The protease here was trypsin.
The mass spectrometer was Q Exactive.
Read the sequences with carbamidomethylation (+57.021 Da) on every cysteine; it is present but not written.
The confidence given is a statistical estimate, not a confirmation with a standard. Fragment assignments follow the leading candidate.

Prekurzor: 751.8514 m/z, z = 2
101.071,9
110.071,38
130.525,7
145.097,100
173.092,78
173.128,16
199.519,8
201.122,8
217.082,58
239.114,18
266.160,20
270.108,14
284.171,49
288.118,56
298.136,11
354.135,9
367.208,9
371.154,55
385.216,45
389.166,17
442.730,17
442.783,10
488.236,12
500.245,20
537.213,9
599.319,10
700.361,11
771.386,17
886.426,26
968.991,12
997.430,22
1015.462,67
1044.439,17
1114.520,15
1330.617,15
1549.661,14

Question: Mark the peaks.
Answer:
ion	m/z
imm. H	110.07
a2	145.10
b2	173.09
internal TV-28	173.13
internal TV	201.12
internal DT	217.08
internal TH	239.11
y2-18	266.16
b3-18	270.11
y2	284.17
b3	288.12
y3-18	367.21
b4-18	371.15
y3	385.22
b4	389.17
b5	488.24
y4	500.25
y5	599.32
y6	700.36
y7	771.39
y8	886.43
y9	1015.46
y10	1114.52
y12	1330.62

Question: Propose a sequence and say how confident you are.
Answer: TADTVEDATVDTHK
Confidence: 0.99

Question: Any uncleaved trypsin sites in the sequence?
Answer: Zero missed sites.

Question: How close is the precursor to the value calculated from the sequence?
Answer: The mass error is -0.9 ppm, as the calculated m/z is 751.8521.

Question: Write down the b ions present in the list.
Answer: b2, b3, b4 and b5.